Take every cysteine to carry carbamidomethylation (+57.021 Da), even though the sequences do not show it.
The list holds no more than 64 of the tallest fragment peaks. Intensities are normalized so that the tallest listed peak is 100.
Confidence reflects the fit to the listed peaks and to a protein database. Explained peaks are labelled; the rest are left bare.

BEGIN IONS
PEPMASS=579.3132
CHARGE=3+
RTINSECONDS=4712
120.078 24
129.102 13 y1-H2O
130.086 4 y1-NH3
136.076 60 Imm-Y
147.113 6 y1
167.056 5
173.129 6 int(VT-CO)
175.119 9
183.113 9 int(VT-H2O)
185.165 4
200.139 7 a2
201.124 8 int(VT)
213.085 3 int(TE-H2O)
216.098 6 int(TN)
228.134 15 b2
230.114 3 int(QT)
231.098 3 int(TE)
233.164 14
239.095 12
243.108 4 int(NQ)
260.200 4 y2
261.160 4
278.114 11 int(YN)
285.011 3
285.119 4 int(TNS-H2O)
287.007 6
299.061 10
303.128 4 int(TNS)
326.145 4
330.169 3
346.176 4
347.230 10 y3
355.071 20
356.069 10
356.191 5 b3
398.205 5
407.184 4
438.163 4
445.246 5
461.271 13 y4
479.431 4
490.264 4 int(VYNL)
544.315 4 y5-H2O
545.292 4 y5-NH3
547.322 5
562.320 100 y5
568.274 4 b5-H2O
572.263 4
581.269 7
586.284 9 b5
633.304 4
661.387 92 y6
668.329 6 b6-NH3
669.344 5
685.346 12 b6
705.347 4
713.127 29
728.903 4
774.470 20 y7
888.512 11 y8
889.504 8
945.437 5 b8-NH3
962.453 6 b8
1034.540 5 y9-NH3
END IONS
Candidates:
1. INQTEVYNLVTNSLK: 99%
Elemental formula: C76H126N20O26
Theoretical neutral mass: 1734.9152 Da
Explained intensity: 68%
From protein: Glycerol-3-phosphate 1-O-acyltransferase (PF3D7_1212500, Q8I5S7)
Position in protein: 170-184
Protein's organism: Plasmodium falciparum
Residues the ladder does not order: I1-N2, T4-E5

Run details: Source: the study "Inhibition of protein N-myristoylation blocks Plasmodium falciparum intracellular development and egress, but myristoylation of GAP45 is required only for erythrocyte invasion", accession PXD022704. Taxon: Plasmodium falciparum 3D7. The proteins had been digested by trypsin. Instrument: Q Exactive.